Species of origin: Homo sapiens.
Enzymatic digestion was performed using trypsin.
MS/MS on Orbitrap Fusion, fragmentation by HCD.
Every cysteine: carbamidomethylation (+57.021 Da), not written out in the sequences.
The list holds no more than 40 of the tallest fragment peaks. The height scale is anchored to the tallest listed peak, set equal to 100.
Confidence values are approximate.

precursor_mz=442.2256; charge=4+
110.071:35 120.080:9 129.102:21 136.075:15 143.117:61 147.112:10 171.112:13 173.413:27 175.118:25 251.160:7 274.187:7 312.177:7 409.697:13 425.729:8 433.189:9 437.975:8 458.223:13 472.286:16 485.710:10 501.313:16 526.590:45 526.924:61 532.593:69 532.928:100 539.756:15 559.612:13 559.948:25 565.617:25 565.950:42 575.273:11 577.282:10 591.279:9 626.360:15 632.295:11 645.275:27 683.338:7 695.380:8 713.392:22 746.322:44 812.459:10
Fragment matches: 110.071 (imm. H); 143.117 (a(2)); 171.112 (b(2)); 175.118 (y(1)); 312.177 (y(2)); 433.189 (y(7)-H2O++); 485.710 (y(8)++); 532.593 (y(14)+++); 532.928 (y(14)+++ M+1); 565.617 (y(15)+++); 565.950 (y(15)+++ M+1); 626.360 (b(6)); 645.275 (y(5)); 746.322 (y(6))
Peptide candidates:
1. AVGRLEAVSHTSDMHR | almost certain, 99%
Molecular formula: C72H120N26O24S
Mass error: +2.5 ppm
Share of listed intensity explained: 54%
Cleavages seen: 8 of 15
Protein's organism: Homo sapiens
Observed mass: 1764.873 Da